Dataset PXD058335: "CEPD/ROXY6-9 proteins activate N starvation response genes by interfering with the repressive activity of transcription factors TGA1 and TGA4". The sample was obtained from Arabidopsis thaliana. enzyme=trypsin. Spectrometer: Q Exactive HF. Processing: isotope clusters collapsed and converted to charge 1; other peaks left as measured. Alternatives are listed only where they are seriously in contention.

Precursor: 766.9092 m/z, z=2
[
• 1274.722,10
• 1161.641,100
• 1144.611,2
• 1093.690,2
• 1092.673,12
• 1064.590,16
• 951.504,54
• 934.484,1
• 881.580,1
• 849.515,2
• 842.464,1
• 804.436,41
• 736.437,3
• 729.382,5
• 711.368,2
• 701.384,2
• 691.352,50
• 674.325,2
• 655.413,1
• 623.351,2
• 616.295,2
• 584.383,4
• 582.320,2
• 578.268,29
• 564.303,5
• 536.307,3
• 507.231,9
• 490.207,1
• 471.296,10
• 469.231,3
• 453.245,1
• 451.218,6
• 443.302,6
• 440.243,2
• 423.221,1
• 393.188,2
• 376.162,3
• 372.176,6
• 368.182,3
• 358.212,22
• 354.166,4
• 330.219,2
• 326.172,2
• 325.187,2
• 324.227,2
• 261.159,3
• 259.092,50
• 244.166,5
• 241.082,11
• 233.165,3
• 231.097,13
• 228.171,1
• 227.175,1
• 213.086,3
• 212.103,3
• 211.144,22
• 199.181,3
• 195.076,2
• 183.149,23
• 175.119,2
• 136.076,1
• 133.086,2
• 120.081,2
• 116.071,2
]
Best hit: EELPLFILANW[Dioxidation]R [very likely]
Theoretical neutral mass: 1531.8035 Da; Mass error: +0.2 ppm; Cleavages seen: 10 of 11; Stretches of unproven order: none
Ions assigned:
1161.641: y9
951.504: y7
691.352: y5
259.092: b2
804.436: y6
578.268: y4
183.149: int LP-28
358.212: int PLF
211.144: int LP
1064.590: y8
231.097: a2
241.082: b2-18
1274.722: y10
471.296: int LPLF
507.231: y3
451.218: b4-18
372.176: b3
564.303: b5-18
729.382: b6
584.383: int PLFIL
354.166: b3-18
469.231: b4
199.181: int IL-28
376.162: y2-17
233.165: int LF-28
261.159: int LF
175.119: y1
324.227: int LPL
393.188: y2
701.384: a6
711.368: b6-18
1144.611: y9-17
120.081: F immonium
674.325: y5-17
227.175: int IL
490.207: y3-17
655.413: int PLFILA
842.464: b7
934.484: y7-17